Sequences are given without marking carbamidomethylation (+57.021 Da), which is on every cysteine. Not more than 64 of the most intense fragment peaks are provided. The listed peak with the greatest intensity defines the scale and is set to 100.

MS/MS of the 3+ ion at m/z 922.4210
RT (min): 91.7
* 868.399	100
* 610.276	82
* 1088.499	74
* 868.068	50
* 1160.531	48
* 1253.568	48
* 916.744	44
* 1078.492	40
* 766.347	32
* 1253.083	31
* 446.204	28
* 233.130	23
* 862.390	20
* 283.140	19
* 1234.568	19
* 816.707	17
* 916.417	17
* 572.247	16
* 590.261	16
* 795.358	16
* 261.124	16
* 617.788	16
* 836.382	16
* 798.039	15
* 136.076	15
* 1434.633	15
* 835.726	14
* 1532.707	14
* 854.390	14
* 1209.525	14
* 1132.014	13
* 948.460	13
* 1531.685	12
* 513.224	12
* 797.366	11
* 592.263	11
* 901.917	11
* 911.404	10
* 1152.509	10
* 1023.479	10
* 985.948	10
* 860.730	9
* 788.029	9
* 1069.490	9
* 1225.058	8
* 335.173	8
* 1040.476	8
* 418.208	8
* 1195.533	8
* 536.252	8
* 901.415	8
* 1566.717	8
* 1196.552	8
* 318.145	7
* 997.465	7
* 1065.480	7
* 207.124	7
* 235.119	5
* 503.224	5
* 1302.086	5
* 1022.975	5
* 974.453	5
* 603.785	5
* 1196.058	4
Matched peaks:
mz,ion
513.22,y5
610.28,y6 +P
795.36,y8 +GQ
1152.51,y12
1209.53,y13 +G
1434.63,y15 +PQ
1531.69,y16 +P
766.35,y16^2
1088.50,y22^2
1132.01,y23^2 +S
1160.53,y24^2 +G
816.71,y25^3 +Q
1253.08,y26^2 +G
868.07,y27^3 +P
261.12,b2 +YP
318.15,b3 +G
446.20,b4 +Q
503.22,b5 +G
590.26,b6 +S
536.25,b11^2
1234.57,b12 +Y
617.79,b12^2
985.95,b20^2
1078.49,b22^2 +GQ
1195.53,b24^2 +PH
974.45,y19-17^2
572.25,b6-18
1069.49,b22-18^2
233.13,a2
418.21,a4
916.42,p-18^3
916.74,p-17^3
207.12,internal PH-28
235.12,internal PH
283.14,internal PGQ
136.08,Imm-Y
868.40,y27^3 iso1
Plausible peptides:
1) YPGQGSPGGNRYPPQGGGGWGQPHGGGW: 0.98
Calculated mass: 2764.2279 Da | Precursor error: +4.8 ppm | Cleavages seen: 15 of 27 | Source protein: Major prion protein (PRNP, P04156) | Organism: Homo sapiens | Neutral mass: 2764.241 Da | Order not fixed by the main ion series: P7-R11, P14-Q15, G17-W20, G21-Q22, G25-W28

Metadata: Sampled organism(s): Homo sapiens. Recorded for this sample: strain: MDA-MB-231 bone tropic 1833 subclone; material: conditioned medium (secretome); treatment: hypoxia (1% oxygen); time: 24 h; medium: serum-free DMEM; method: label-free. These are HCD spectra.